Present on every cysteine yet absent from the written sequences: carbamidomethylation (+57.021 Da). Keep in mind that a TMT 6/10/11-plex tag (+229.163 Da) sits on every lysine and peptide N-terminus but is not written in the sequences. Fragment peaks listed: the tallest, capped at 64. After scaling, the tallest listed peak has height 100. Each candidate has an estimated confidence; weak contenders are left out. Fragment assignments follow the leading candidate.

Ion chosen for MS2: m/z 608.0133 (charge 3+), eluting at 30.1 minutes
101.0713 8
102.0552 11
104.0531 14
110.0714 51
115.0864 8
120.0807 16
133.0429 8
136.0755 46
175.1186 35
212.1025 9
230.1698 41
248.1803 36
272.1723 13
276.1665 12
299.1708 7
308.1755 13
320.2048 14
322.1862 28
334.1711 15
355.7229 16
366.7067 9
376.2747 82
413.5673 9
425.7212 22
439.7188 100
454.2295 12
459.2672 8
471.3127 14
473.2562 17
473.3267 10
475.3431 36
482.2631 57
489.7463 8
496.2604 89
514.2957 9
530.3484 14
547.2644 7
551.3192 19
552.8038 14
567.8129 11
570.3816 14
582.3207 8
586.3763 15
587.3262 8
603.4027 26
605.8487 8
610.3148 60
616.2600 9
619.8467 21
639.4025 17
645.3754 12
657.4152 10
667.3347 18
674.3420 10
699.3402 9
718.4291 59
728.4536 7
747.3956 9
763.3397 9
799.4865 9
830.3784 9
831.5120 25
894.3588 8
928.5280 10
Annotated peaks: 376.2747 [y1]; 475.3431 [y2]; 603.4027 [y3]; 718.4291 [y4]; 831.5120 [y5]; 473.2562 [b2]; 610.3148 [b3]; 667.3347 [b4]; 334.1711 [b4^2]; 439.7188 [b6^2]; 496.2604 [b7^2]; 552.8038 [b8^2]; 674.3420 [b10^2]; 586.3763 [y3-NH3]; 582.3207 [a3]; 212.1025 [internal PN]; 101.0713 [Imm-Q]; 102.0552 [Imm-E]; 110.0714 [Imm-H]; 230.1698 [intact tag]
Suggested sequence: NEHGPNLLDQVK
Probability: 0.99
Calculated mass: 1821.0150 Da
Precursor mass error: +1.7 ppm
Bond coverage: 9 of 11
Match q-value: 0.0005
From protein: glutamate synthase (NADPH) (DQK91_01380, A0A6P1ZLD3)
Location: 127-138

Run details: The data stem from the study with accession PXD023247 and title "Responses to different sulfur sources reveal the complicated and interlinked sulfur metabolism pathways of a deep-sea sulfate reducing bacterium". The sample comes from Oceanidesulfovibrio marinus. Experimental condition: run type: fraction series; strain: CS1; material: cells. The protein sample was treated with trypsin for digestion. The spectra come from Q Exactive Plus, and fragmentation was by HCD.